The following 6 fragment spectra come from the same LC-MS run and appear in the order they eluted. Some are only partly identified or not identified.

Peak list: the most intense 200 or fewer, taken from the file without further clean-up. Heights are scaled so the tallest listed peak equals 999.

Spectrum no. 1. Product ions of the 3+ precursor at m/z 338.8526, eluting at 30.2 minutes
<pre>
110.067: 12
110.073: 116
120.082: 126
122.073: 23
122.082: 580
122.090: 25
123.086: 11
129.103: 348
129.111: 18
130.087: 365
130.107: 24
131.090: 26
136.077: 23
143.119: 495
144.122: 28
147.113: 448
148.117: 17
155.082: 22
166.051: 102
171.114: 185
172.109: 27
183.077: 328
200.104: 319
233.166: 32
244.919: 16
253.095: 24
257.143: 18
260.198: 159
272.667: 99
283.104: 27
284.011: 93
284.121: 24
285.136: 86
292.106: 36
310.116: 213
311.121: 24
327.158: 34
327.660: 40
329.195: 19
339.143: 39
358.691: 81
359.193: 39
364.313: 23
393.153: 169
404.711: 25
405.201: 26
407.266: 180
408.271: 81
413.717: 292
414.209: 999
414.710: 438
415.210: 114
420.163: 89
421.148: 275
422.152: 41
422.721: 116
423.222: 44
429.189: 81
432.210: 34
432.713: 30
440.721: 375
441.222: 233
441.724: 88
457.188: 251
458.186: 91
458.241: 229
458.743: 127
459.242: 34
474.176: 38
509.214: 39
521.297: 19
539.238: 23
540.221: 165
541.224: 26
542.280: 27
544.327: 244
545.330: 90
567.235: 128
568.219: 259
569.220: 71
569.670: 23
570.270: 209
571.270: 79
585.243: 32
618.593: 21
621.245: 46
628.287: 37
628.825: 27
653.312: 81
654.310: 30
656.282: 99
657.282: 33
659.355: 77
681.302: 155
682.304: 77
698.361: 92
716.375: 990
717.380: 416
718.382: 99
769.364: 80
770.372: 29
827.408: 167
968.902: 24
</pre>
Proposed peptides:
1) VAQGDHFIK - 99%
Modifications: none
Organism: Homo sapiens
Neutral mass: 1013.536 Da
Explained peaks: immonium H (110.07) | immonium F (120.08) | y2-NH3^2 (122.09) | y1-H2O (129.10) | y1-NH3 (130.09) | y1-H2O+i (130.11) | y1-NH3+i (131.09) | a2 (143.12) | a2+i (144.12) | y1 (147.11) | y1+i (148.12) | b2 (171.11) | int AQ-CO (172.11) | int AQ (200.10) | int DH (253.10) | int HF-CO (257.14) | y2 (260.20) | y4^2 (272.67) | int HF (285.14) | int GDH (310.12) | int GDH+i (311.12) | y6^2 (358.69) | y6^2+i (359.19) | y3 (407.27) | y3+i (408.27) | y7-H2O^2 (413.72) | y7-NH3^2 (414.21) | y7-NH3^2+i (414.71) | y7-NH3^2+2i (415.21) | y7^2 (422.72) | y7^2+i (423.22) | int GDHF (457.19) | y8^2 (458.24) | y8^2+i (458.74) | y8^2+2i (459.24) | y4 (544.33) | y4+i (545.33) | y5 (659.36) | y6-H2O (698.36) | y6 (716.38) | y6+i (717.38) | y6+2i (718.38) | y7-NH3 (827.41)

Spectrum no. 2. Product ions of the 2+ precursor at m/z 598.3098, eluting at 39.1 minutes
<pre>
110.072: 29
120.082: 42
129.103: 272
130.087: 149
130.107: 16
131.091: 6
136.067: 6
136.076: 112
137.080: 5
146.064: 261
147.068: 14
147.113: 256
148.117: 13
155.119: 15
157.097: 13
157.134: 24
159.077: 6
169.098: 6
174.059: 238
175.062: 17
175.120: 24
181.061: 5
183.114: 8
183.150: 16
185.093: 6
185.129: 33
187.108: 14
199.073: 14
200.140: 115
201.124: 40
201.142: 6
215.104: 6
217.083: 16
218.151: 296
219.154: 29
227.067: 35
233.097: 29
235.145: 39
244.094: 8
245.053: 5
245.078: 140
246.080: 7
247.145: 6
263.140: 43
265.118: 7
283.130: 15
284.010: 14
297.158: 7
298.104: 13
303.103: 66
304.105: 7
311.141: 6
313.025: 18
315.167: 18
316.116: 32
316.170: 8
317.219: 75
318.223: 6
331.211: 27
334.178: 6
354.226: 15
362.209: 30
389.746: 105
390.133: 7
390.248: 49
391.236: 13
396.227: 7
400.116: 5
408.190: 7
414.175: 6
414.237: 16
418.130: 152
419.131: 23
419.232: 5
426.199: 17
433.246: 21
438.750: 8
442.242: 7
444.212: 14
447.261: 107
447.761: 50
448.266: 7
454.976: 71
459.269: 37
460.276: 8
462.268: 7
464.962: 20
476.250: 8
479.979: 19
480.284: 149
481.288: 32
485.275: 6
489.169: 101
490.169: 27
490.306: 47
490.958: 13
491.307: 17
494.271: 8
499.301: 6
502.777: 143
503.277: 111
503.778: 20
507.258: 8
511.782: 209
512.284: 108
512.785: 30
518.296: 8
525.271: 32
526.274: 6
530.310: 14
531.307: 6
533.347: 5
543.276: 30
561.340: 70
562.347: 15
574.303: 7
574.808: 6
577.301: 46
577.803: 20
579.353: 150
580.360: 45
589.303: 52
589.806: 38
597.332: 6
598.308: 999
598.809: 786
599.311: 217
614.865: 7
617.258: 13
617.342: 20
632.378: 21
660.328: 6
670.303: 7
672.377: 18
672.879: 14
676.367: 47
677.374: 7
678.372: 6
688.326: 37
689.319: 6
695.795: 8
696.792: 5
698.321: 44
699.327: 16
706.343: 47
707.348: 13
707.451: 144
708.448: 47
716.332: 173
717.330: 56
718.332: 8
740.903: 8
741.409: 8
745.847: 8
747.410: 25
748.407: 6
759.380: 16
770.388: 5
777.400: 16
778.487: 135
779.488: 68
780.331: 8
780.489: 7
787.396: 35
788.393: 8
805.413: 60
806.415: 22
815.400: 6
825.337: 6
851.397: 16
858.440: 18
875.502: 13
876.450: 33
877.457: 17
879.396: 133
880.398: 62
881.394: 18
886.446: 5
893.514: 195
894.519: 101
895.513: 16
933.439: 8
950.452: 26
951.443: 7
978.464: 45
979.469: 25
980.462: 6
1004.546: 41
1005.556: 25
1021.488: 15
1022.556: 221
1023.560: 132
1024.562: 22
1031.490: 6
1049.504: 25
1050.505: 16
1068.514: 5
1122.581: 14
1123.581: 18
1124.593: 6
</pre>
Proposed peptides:
1) (+42.01)-MEDAKVYVAK - 99%
Modifications: acetylation on the N-terminus
Organism: Homo sapiens
Neutral mass: 1194.605 Da
Explained peaks: y1-H2O (129.10) | y1-NH3 (130.09) | y1-H2O+i (130.11) | y1-NH3+i (131.09) | immonium Y (136.08) | immonium Y+i (137.08) | a1 (146.06) | a1+i (147.07) | y1 (147.11) | y1+i (148.12) | b1 (174.06) | b1+i (175.06) | y2-H2O (200.14) | y2-NH3 (201.12) | y2-H2O+i (201.14) | int ED-CO (217.08) | y2 (218.15) | y2+i (219.15) | int ED-H2O (227.07) | int VY-CO (235.15) | int ED (245.08) | int ED+i (246.08) | int VY (263.14) | int EDA-H2O (298.10) | b2 (303.10) | b2+i (304.11) | int DAK (315.17) | int EDA (316.12) | int DAK+i (316.17) | y3 (317.22) | y3+i (318.22) | int YVA (334.18) | y6^2 (354.23) | int VYV (362.21) | y7^2 (389.75) | a3 (390.13) | y7^2+i (390.25) | int KVY (391.24) | b3-H2O (400.12) | int DAKV (414.24) | b3 (418.13) | b3+i (419.13) | int VYVA (433.25) | y8-NH3^2 (438.75) | int EDAK (444.21) | y8^2 (447.26) | y8^2+i (447.76) | y8^2+2i (448.27) | y4 (480.28) | y4+i (481.29) | b4 (489.17) | b4+i (490.17) | int KVYV (490.31) | int KVYV+i (491.31) | y9-H2O^2 (502.78) | y9-H2O^2+i (503.28) | y9-H2O^2+2i (503.78) | y9^2 (511.78) | y9^2+i (512.28) | y9^2+2i (512.79) | y5 (579.35) | y5+i (580.36) | precursor-H2O^2 (589.30) | precursor-H2O^2+i (589.81) | precursor^2 (598.31) | precursor^2+i (598.81) | precursor^2+2i (599.31) | b5 (617.26) | b6-H2O (698.32) | b6-H2O+i (699.33) | y6 (707.45) | y6+i (708.45) | b6 (716.33) | b6+i (717.33) | b6+2i (718.33) | y7 (778.49) | y7+i (779.49) | y7+2i (780.49) | a7 (851.40) | y8-H2O (875.50) | b7 (879.40) | b7+i (880.40) | b7+2i (881.39) | y8 (893.51) | y8+i (894.52) | b8 (978.46) | b8+i (979.47) | y9-H2O (1004.55) | y9-H2O+i (1005.56) | y9 (1022.56) | y9+i (1023.56) | y9+2i (1024.56) | b9-H2O (1031.49) | b9 (1049.50) | b9+i (1050.51)

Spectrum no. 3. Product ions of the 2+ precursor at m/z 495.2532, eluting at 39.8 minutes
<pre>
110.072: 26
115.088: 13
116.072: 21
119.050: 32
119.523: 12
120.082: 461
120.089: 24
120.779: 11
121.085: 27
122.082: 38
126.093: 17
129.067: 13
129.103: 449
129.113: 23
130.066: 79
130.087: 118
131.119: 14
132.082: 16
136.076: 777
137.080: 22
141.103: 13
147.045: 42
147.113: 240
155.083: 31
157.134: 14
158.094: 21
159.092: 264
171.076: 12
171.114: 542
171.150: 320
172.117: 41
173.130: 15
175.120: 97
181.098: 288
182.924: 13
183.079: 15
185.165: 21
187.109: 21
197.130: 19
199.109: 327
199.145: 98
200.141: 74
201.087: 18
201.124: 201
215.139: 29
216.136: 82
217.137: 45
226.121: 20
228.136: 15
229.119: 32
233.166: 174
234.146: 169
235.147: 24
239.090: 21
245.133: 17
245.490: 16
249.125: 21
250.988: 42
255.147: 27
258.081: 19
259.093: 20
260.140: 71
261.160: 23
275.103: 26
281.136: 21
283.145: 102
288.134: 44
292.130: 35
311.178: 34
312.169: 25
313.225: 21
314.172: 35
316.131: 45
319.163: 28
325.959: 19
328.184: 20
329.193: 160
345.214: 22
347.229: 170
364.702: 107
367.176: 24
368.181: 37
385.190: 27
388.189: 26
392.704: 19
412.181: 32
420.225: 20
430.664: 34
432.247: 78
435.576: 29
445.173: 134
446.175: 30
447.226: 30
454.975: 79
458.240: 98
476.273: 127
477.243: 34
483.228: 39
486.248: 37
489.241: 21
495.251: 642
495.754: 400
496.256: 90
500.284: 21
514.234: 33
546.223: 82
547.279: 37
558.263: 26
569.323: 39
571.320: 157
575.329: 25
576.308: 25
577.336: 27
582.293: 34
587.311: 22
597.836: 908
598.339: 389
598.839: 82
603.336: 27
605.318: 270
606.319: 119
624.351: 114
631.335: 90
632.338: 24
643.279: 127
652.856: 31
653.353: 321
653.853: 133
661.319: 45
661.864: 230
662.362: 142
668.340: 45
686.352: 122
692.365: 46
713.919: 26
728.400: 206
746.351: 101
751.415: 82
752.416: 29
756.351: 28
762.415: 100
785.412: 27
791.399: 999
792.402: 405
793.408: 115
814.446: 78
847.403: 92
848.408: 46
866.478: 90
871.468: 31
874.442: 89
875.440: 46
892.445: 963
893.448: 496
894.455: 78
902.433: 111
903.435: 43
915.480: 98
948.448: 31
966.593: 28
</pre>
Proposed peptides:
1) PTWEELSK - 99%
Modifications: none
Organism: Homo sapiens
Neutral mass: 988.492 Da
Explained peaks: y1-H2O (129.10) | y1-NH3 (130.09) | y1 (147.11) | immonium W (159.09) | a2 (171.11) | a2+i (172.12) | b2-H2O (181.10) | b2 (199.11) | y2-H2O (216.14) | y2 (234.15) | y2+i (235.15) | y3 (347.23) | b3-H2O (367.18) | b3 (385.19) | int WEE (445.17) | int WEE+i (446.18) | y4 (476.27) | precursor-H2O^2 (486.25) | precursor^2 (495.25) | precursor^2+i (495.75) | precursor^2+2i (496.26) | b4 (514.23) | int TWEE (546.22) | y5-H2O (587.31) | y5 (605.32) | y5+i (606.32) | b5 (643.28) | b6 (756.35) | y6 (791.40) | y6+i (792.40) | y6+2i (793.41) | y7-H2O (874.44) | y7-H2O+i (875.44) | y7 (892.45) | y7+i (893.45) | y7+2i (894.46)

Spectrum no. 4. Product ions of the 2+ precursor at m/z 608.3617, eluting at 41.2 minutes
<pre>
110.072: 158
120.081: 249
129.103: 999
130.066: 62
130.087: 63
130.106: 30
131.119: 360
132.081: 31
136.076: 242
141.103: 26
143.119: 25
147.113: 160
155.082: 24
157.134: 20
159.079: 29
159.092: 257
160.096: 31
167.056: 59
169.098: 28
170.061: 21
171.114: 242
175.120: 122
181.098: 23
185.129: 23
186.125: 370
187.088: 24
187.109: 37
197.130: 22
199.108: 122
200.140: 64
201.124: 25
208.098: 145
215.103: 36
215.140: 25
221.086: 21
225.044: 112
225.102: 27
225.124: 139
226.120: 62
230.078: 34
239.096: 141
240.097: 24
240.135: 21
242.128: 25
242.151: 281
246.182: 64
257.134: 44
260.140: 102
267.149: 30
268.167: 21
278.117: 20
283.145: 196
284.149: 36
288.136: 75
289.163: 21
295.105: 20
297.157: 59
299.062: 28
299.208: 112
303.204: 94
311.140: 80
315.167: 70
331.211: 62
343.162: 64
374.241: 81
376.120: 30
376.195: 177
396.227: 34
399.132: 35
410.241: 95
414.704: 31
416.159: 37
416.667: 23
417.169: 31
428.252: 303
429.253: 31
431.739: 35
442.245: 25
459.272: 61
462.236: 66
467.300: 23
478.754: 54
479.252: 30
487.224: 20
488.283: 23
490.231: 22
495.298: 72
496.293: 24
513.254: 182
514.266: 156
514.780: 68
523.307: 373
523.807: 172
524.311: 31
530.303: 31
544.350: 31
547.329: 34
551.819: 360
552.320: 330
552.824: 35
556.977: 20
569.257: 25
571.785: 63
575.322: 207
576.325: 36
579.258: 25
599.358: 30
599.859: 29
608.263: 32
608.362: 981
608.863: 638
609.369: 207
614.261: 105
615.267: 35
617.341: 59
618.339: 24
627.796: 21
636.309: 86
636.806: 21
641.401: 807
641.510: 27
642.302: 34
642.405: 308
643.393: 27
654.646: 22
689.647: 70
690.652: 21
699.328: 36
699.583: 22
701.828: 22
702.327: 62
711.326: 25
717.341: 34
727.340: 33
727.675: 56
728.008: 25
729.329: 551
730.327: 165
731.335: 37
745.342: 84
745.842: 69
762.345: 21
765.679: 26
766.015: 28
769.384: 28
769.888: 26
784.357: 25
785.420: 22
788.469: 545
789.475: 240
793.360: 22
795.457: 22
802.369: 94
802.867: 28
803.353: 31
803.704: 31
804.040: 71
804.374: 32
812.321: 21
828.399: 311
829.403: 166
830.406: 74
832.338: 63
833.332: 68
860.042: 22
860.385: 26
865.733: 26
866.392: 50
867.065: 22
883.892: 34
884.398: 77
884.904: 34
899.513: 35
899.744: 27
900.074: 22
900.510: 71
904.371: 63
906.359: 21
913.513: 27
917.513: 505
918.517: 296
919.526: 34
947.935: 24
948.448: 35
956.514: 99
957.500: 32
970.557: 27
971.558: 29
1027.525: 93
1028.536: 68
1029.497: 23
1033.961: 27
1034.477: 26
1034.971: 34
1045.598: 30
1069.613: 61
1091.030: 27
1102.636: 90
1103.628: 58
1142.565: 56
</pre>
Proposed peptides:
1) (+42.01)-KKEFPGLAGVK - 98%
Modifications: acetylation on the N-terminus
Organism: Homo sapiens
Neutral mass: 1214.709 Da
Explained peaks: immonium F (120.08) | y1-H2O (129.10) | y1-NH3 (130.09) | y1-H2O+i (130.11) | a1 (143.12) | y1 (147.11) | b1 (171.11) | int GLA (242.15) | y2 (246.18) | int PGL (268.17) | b2 (299.21) | y3 (303.20) | y4 (374.24) | int PGLAG (396.23) | b3-H2O (410.24) | b3 (428.25) | b3+i (429.25) | int PGLAGV (495.30) | y10^2 (523.31) | y10^2+i (523.81) | y10^2+2i (524.31) | y6 (544.35) | a4 (547.33) | b4 (575.32) | b4+i (576.33) | precursor-H2O^2 (599.36) | precursor-H2O^2+i (599.86) | precursor^2 (608.36) | precursor^2+i (608.86) | precursor^2+2i (609.37) | y7 (641.40) | y7+i (642.41) | y8 (788.47) | y8+i (789.48) | b8 (913.51) | y9 (917.51) | y9+i (918.52) | y9+2i (919.53) | b10 (1069.61)

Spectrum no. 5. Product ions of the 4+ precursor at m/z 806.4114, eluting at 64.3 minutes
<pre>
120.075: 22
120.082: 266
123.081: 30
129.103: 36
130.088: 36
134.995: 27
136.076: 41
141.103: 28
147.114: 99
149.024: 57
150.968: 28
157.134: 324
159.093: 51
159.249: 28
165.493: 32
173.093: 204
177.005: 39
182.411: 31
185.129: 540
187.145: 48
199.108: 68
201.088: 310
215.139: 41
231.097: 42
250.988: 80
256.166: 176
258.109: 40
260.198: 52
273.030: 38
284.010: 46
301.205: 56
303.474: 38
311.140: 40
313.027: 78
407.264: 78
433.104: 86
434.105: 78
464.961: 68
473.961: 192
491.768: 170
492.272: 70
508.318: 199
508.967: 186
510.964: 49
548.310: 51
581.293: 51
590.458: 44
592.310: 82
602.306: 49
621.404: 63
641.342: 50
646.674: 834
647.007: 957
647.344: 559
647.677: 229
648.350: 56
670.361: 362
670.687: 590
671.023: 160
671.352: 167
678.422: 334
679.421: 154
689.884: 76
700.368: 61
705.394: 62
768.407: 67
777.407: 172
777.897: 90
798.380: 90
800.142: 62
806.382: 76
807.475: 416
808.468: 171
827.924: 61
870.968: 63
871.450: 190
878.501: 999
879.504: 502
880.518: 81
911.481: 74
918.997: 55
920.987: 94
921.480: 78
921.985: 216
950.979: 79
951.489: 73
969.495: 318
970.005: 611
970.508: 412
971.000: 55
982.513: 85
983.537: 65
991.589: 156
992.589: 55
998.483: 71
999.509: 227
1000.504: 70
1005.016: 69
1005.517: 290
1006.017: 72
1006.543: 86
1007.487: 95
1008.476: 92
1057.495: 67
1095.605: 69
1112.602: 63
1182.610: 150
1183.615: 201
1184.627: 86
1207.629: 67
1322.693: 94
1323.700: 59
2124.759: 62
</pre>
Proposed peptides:
1) AEPEADKGTVLALTENNFDDTIAEGITFIK - 90%
Modifications: none
Organism: Homo sapiens
Neutral mass: 3221.616 Da
Explained peaks: immonium F (120.08) | y1-H2O (129.10) | y1-NH3 (130.09) | y1 (147.11) | a2 (173.09) | b2 (201.09) | int AEG (258.11) | y2 (260.20) | y3 (407.26) | y4 (508.32) | y5 (621.40) | y6 (678.42) | y6+i (679.42) | b8 (798.38) | y8 (878.50) | y8+i (879.50) | b18^2 (950.98) | y9 (991.59) | y9+i (992.59) | b10 (998.48) | b19^2 (1008.48) | b20-NH3^2 (1057.50) | b12 (1182.61) | b12+i (1183.62) | b12+2i (1184.63) | y12 (1322.69) | y12+i (1323.70)

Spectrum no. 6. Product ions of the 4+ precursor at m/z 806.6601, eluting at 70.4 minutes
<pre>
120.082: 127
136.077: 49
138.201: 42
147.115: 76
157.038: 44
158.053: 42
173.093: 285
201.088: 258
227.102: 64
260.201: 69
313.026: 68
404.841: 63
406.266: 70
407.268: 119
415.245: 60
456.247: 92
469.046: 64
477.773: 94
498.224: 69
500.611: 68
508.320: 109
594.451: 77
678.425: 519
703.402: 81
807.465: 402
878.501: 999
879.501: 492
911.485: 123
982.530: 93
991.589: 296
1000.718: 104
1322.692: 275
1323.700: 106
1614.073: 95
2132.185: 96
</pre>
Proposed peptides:
1) AEPEADKGTVLALTENNFDDTIAEGITFIK at M+1 - 70%
2) AEPEADKGTVLALTEN(+0.98)NFDDTIAEGITFIK - 10%
3) AEPEADKGTVLALTENN(+0.98)FDDTIAEGITFIK - 5%
Organism: Homo sapiens
Neutral mass: 3222.611 Da (M+1 peak)
Explained peaks, assuming the first: immonium F (120.08) | y1 (147.12) | a2 (173.09) | b2 (201.09) | int EP (227.10) | y2 (260.20) | y3 (407.27) | b5 (498.22) | y4 (508.32) | y6 (678.43) | y8 (878.50) | y8+i (879.50) | y9 (991.59) | y12 (1322.69) | y12+i (1323.70)

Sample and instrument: Taxonomy: Homo sapiens. Fragmented by HCD.